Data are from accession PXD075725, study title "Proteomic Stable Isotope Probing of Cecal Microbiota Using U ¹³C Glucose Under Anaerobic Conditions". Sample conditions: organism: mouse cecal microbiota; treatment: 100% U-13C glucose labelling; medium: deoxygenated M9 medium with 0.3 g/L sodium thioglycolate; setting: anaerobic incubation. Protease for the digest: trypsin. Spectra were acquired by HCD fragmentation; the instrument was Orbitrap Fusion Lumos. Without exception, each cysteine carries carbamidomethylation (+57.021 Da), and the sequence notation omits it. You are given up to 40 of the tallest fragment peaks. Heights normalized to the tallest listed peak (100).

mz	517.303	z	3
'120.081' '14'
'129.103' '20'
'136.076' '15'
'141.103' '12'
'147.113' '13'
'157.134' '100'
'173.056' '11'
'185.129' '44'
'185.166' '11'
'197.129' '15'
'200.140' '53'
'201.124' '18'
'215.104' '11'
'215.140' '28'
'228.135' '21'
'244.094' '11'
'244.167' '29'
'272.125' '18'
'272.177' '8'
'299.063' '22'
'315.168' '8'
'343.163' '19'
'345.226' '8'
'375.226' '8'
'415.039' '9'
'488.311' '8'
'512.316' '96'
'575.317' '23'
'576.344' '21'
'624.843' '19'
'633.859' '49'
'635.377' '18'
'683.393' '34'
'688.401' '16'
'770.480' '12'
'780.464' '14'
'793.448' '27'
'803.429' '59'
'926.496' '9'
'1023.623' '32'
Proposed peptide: ALVDGAPGVVKEGLPK
Estimated confidence: probable
Modified residues: none
Chemical formula: C70H120N18O21
Monoisotopic mass: 1548.8875 Da
Matched intensity: 55%
Cleavages seen: 7 of 15
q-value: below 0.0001
Explained peaks:
157.134 a(2)
512.316 y(10)++
633.859 y(13)++
185.129 b(2)
683.393 y(14)++
1023.623 y(10)
244.167 y(2)
576.344 y(12)++
129.103 y(1)-H2O
343.163 int VDGA
272.125 int VDG
147.113 y(1)
770.480 y(7)
244.094 int DGA
215.104 int VD
173.056 int DG
315.168 int KEG